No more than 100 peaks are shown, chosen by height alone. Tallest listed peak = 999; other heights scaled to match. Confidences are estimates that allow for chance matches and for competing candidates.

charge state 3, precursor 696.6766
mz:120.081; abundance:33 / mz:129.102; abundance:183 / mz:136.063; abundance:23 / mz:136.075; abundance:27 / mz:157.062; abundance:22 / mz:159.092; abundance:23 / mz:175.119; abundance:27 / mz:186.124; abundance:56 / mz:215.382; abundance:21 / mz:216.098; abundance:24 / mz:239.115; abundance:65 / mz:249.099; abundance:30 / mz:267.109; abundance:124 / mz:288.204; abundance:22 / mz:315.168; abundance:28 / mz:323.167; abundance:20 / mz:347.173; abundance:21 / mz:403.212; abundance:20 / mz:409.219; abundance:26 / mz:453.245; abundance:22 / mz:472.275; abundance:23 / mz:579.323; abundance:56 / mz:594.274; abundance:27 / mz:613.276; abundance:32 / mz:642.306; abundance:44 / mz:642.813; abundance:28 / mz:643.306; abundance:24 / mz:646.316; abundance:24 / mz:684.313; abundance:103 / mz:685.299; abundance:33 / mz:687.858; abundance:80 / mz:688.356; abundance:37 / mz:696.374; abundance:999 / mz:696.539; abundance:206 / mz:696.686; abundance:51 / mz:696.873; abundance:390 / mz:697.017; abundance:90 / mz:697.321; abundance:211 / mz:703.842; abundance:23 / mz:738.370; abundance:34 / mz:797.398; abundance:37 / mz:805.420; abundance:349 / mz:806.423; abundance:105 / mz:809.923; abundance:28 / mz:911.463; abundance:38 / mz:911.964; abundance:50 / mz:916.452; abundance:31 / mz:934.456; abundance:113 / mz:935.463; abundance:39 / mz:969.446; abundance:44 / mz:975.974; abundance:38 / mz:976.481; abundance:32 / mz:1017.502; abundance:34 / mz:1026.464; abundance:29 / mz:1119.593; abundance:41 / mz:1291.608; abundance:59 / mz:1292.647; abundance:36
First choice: HEGFAAALGDGKEPEGIFSR (very high, 99%)
Modified residues: none; Chemical formula: C92H138N26O30; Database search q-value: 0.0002; Protein match: Large ribosomal subunit protein bL20m (MRPL20, Q9BYC9); Species: Homo sapiens; Measured neutral mass: 2087.008 Da
Fragment matches:
805.420  y7
267.109  b2
934.456  y8
806.423  y7+i
684.313  b7
239.115  a2
1291.608  y12
579.323  y5
186.124  internal-GK
911.964  y18(2+)+i
969.446  b10
642.306  b13(2+)
1119.593  y10
935.463  y8+i
911.463  y18(2+)
975.974  y19(2+)
797.398  b8
738.370  y14(2+)
120.081  Imm-F
613.276  b6
976.481  y19(2+)+i
916.452  y8-H2O
249.099  b2-H2O
1026.464  b11
642.813  b13(2+)+i
315.168  internal-GKE
175.119  y1
409.219  y3
646.316  y12(2+)
347.173  internal-GFAA
403.212  y7(2+)

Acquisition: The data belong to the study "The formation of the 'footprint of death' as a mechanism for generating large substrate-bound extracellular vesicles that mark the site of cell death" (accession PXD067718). Species sampled: Homo sapiens. Sample conditions: strain: A431; treatment: BH3-mimetic cocktail (ABT-737 plus S63845); dose: 2.5 µM ABT-737, 0.5 µM S63845. Proteolysis was carried out with trypsin. Instrument and fragmentation method: Orbitrap Eclipse, HCD.